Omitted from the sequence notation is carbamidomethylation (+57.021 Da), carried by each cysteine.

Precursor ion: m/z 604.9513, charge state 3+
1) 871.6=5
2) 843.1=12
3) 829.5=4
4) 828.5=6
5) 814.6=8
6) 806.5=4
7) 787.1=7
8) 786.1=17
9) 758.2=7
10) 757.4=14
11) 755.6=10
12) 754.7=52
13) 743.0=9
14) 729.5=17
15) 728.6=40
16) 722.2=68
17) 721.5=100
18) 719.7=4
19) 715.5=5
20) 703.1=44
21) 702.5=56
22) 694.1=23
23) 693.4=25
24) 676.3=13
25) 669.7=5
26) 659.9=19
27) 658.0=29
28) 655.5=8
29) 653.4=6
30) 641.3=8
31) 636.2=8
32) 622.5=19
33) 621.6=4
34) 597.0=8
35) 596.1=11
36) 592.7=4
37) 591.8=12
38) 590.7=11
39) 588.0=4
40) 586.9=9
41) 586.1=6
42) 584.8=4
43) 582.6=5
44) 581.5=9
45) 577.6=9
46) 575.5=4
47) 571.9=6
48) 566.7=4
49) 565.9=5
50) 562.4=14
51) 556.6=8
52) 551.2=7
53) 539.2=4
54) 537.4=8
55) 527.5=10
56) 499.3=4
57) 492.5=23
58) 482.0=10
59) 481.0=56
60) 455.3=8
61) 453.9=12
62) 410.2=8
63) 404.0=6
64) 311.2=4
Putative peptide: AGGGGGAAAAAGLDHGGSTAMR
Probability correct: 99%
Mods: none; Chemical formula: C71H117N27O27S; Error: -0.7 ppm; Explained intensity: 28%; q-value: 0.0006; Protein: 3'-5' exonuclease domain-containing protein (CHLRE_01g020182v5, A0A2K3E669); Position in protein: 496-517; Organism: Chlamydomonas reinhardtii; Order not shown by the fragments: G12-A20, M21-R22
Assignments:
b7-18 410.2
y11(2+) 551.2
y21(3+) 581.5
y12(2+) 586.9
y13(2+) or y6 622.5
b10 641.3
y14(2+) 658.0
y15(2+) 693.4
y16(2+) 728.6
b20(2+) 754.7
y17(2+) 757.4
y18(2+) 786.1
y19(2+) 814.6
y20(2+) 843.1
y21(2+) 871.6

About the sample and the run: Sample organism: Chlamydomonas reinhardtii. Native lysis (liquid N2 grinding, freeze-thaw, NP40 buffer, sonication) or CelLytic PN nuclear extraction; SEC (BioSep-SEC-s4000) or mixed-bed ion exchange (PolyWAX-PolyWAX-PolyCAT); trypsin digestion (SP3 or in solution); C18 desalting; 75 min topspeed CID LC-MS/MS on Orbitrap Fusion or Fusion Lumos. Conditions of this sample: run type: fraction series; strain: UTEX 2337 (cell wall-less); material: whole cells; extract: nuclear extract (CelLytic PN kit); method: size exclusion fractionation (BioSep-SEC-s4000), Orbitrap Fusion; fraction: 27. The peptides result from digestion with trypsin. MS2 resolution: low (0.5 m/z tolerance).